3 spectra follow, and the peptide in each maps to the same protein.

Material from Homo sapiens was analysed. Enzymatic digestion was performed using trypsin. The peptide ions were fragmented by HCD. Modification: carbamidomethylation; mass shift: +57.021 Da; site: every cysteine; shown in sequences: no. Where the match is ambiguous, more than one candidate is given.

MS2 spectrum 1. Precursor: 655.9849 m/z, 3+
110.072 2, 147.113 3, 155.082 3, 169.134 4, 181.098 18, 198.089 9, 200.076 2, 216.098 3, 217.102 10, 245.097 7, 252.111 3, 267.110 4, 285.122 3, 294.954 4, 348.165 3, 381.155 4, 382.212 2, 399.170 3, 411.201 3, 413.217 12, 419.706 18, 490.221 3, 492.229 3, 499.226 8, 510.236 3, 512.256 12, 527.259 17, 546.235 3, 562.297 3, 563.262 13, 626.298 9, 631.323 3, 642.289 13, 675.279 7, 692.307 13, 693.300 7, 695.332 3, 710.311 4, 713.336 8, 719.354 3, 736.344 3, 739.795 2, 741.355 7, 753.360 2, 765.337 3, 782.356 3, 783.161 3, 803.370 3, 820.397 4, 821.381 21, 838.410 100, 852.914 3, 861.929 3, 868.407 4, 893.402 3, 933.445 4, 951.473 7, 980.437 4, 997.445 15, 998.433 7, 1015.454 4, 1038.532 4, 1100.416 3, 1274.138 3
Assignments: immonium H (110.07); y1 (147.11); int. PG (155.08); b2-CH4SO (181.10); int. SQ-H2O (198.09); int. SQ (216.10); a2 (217.10); b2 (245.10); int. NH (252.11); int. HE (267.11); b4-H2O (381.16); int. PGIN (382.21); b4 (399.17); y7-NH3 2+ (411.20); y3 (413.22); y7 2+ (419.71); y4-NH3 (510.24); b5 (512.26); y4 (527.26); b6-CH4SO (562.30); int. PVDNH (563.26); b6 (626.30); y5 (642.29); int. PVDNHE (692.31); b7-H2O (695.33); b7 (713.34); y6 (741.36); b8-H2O (782.36); y7-H2O (820.40); y7-NH3 (821.38); y7 (838.41); y16-NH3 2+ (852.91); b10-H2O (997.45); b10-NH3 (998.43); b10 (1015.45); y9 (1038.53)
Plausible peptides:
1. M[Oxidation]PPGINSSQSLPVDNHEK | 98%

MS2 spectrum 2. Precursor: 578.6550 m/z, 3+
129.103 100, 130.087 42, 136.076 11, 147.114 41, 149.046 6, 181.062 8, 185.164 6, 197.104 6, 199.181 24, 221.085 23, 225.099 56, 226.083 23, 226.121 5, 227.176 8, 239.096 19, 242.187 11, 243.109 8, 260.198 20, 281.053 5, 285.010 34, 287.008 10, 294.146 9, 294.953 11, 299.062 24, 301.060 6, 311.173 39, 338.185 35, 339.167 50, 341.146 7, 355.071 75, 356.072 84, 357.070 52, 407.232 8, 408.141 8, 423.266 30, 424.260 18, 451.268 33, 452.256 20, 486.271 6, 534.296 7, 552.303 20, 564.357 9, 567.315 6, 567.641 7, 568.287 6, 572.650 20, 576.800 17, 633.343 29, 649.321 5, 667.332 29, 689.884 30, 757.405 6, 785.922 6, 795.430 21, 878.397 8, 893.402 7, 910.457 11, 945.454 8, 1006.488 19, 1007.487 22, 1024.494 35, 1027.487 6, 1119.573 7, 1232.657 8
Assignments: y1-H2O (129.10); y1-NH3 (130.09); immonium Y (136.08); y1 (147.11); int. II-CO (199.18); b2-H2O (225.10); b2-NH3 (226.08); int. II (227.18); y2-H2O (242.19); b2 (243.11); y2 (260.20); b3-H2O (338.19); b3-NH3 (339.17); int. DEY (408.14); y3 (423.27); b4-H2O (451.27); b4-NH3 (452.26); int. KNDK (486.27); y4-H2O (534.30); y4 (552.30); b5-H2O (564.36); y9-NH3 2+ (568.29); precursor-H2O 3+ (572.65); y9 2+ (576.80); y10 2+ (633.34); y5-H2O (649.32); y5 (667.33); y11 2+ (689.88); y6 (795.43); y7 (910.46); y8-H2O (1006.49); y8-H2O iso1 (1007.49); y8 (1024.49)
Plausible peptides:
1. QNIILKNDKDEYLK | 99%

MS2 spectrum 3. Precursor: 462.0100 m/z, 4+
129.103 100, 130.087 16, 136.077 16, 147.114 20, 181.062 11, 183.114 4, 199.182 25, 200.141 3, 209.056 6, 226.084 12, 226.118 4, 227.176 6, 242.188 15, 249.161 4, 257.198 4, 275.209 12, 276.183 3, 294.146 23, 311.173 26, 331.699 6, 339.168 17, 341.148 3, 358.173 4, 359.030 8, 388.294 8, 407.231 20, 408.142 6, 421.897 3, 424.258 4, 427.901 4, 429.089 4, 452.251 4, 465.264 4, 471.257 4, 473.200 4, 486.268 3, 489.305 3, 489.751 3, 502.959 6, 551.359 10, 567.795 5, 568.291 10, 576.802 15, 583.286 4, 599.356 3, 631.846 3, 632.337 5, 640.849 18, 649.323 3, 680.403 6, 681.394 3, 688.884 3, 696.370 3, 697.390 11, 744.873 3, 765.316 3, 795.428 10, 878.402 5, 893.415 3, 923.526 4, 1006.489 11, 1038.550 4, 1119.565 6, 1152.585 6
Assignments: y1-H2O (129.10); y1-NH3 (130.09); immonium Y (136.08); y1 (147.11); int. II-CO (199.18); b2-NH3 (209.06); b2 (226.08); int. II (227.18); int. LK (242.19); y2-H2O (257.20); y2 (275.21); y4 2+ (276.18); a3 (311.17); y5-H2O 2+ (331.70); b3 (339.17); int. KND (358.17); y3 (388.29); int. DEY (408.14); a4 (424.26); b4 (452.25); y11 3+ (465.26); int. LKND (471.26); int. NDKD (473.20); int. KNDK (486.27); y12 3+ (502.96); y4 (551.36); y9-H2O 2+ (567.80); y9-NH3 2+ (568.29); y9 2+ (576.80); y10-H2O 2+ (631.85); y10-NH3 2+ (632.34); y10 2+ (640.85); y5 (680.40); y11-NH3 2+ (688.88); y11 2+ (697.39); y6 (795.43); y7 (923.53); y8 (1038.55); y9 (1152.59)
Plausible peptides:
1. [Gln->pyro-Glu]-QNIILKNDKDEYLKK | 99%

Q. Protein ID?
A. Cilia- and flagella-associated protein 47 (CFAP47, Q6ZTR5).